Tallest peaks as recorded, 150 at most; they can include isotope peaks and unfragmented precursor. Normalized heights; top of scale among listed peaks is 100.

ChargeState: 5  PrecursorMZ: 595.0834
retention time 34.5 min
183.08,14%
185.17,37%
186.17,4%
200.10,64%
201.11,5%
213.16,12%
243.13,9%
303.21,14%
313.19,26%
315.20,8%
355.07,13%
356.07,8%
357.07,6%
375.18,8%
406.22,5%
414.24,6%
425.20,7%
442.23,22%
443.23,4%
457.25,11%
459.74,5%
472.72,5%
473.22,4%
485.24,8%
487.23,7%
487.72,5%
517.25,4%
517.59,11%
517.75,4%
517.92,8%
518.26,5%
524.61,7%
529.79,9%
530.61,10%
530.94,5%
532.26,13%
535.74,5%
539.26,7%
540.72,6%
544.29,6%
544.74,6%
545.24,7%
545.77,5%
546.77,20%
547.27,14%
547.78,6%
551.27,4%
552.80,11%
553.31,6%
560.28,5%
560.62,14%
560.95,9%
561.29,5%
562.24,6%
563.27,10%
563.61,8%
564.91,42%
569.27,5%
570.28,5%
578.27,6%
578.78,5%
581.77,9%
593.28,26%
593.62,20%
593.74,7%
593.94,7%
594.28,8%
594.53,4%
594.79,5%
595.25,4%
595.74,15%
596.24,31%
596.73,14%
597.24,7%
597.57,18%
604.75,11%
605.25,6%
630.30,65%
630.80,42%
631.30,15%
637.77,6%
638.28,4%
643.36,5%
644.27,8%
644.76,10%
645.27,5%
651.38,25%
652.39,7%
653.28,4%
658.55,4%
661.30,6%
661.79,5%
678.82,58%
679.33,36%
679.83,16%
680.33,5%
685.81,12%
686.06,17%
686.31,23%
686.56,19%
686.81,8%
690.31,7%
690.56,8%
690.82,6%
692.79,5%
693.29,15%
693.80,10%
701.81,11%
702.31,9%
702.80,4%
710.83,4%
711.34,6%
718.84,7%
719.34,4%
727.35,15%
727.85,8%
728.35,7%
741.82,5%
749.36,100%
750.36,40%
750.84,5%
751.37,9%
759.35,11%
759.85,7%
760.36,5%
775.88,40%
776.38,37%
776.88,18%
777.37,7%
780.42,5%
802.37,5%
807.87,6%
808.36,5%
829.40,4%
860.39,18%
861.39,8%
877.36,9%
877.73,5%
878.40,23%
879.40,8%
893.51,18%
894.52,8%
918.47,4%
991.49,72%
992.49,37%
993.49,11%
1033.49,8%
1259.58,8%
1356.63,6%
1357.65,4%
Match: VIQWC[Carbamidomethyl]THHKDDPPPPEDDENKEKR at M+1
Match probability: 90%
PTMs: carbamidomethylation on C5
Elemental formula: C127H192N38O43S
Theoretical neutral mass: 2969.3726 Da
Intensity explained: 30%
Backbone bonds with an ion: 9 of 23
Protein: S-phase kinase-associated protein 1 (SKP1, P63208)
Position in protein: 58-81
Species: Homo sapiens
Neutral mass: 2970.381 Da (M+1 peak)
Stretches of unproven order: V1-I2, Q3-D11, D18-E22, K23-R24
Ion assignments:
- 185.17: a2
- 186.17: a2 M+1
- 213.16: b2
- 303.21: y2
- 459.74: y7++
- 485.24: y12+++
- 517.25: y8++
- 517.59: y13+++
- 517.75: y8++ M+1
- 517.92: y13+++ M+1
- 518.26: y13+++ M+2
- 581.77: y9++
- 630.30: y10++
- 630.80: y10++ M+1
- 631.30: y10++ M+2
- 678.82: y11++
- 679.33: y11++ M+1
- 679.83: y11++ M+2
- 680.33: y11++ M+3
- 710.83: b11++
- 711.34: b11++ M+1
- 718.84: y12-NH3++
- 719.34: y12-NH3++ M+1
- 727.35: y12++
- 727.85: y12++ M+1
- 728.35: y12++ M+2
- 750.84: b12-NH3++
- 759.35: b12++
- 759.85: b12++ M+1
- 775.88: y13++
- 776.38: y13++ M+1
- 776.88: y13++ M+2
- 807.87: b13++
- 918.47: y7
- 1033.49: y8
- 1259.58: y10
- 1356.63: y11

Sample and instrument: Taxon: Homo sapiens. Conditions of this sample: strain: HCT116; material: cultured cells; health: colorectal cancer; extract: HAMMOC TiO2 phosphopeptide enrichment; method: single-shot label-free LC-MS/MS, Q Exactive; peptide input: 500 µg. The sample was digested using trypsin. Fragmentation was done with HCD.